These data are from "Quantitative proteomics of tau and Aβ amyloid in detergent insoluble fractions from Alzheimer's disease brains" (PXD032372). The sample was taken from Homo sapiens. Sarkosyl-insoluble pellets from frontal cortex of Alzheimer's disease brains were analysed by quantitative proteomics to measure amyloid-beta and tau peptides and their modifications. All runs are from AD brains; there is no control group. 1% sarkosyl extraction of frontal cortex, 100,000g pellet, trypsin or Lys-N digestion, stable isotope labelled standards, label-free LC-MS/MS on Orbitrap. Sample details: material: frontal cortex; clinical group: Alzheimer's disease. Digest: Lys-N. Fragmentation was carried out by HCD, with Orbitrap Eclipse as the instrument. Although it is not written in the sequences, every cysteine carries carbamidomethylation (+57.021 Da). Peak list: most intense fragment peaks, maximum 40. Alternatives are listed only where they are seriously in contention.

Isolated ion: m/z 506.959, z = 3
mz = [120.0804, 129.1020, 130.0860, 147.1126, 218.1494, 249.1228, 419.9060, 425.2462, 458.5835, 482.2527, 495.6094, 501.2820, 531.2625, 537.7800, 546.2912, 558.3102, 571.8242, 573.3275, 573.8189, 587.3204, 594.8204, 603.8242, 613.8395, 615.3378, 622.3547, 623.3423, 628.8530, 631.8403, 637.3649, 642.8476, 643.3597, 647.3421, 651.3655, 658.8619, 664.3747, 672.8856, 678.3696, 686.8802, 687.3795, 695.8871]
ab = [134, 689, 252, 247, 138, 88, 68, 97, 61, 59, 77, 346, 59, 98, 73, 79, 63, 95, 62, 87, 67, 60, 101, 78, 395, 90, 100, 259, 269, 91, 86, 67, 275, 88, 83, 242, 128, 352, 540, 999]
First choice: KFAGRNFRNPLAK 0.99
Share of listed intensity explained: 68%; Bonds covered: 6 of 12; Measured neutral mass: 1517.855 Da
Fragment matches:
ion	m/z
Imm-F	120.0804
y1-H2O	129.1020
y1-NH3	130.0860
y1	147.1126
y2	218.1494
prec-NH3^3	501.2820
b9-NH3^2	537.7800
b9^2	546.2912
b10^2	594.8204
y11-NH3^2	613.8395
y11^2	622.3547
b11-NH3^2	642.8476
b11^2	651.3655
b12-NH3^2	678.3696
b12^2	686.8802
y12-NH3^2	687.3795
y12^2	695.8871